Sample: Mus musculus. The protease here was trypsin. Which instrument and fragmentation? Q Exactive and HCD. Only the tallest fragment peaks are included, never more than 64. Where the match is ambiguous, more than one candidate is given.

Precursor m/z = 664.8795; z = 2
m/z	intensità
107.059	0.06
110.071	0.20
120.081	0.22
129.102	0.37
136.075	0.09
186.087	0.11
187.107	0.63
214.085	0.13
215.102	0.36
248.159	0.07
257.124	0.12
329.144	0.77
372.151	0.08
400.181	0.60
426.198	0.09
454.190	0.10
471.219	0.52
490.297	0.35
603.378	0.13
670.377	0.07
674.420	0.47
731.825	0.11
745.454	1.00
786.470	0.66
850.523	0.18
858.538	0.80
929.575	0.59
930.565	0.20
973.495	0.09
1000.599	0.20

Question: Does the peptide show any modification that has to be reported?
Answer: Yes (a diglycine remnant of ubiquitin on K10).

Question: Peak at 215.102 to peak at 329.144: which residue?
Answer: They sit 114.042 apart, and that matches asparagine (N) (residue mass 114.043).

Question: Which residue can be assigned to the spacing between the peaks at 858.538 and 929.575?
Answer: Peak-to-peak difference 71.037; matches alanine (A), residue mass 71.037.

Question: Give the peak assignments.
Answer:
y_1-H2O: 129.102
int. NA: 186.087
a_2: 187.107
b_2: 215.102
y_2: 248.159
int. NAA: 257.124
b_3: 329.144
b_4: 400.181
b_5-NH3: 454.190
b_5: 471.219
y_3: 490.297
y_4: 603.378
y_5: 674.420
y_6: 745.454
y_7: 858.538
y_8: 929.575

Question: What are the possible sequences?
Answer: DVNAAIAAIK(gg)TK - 0.99

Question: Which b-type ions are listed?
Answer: b2, b3, b4 and b5.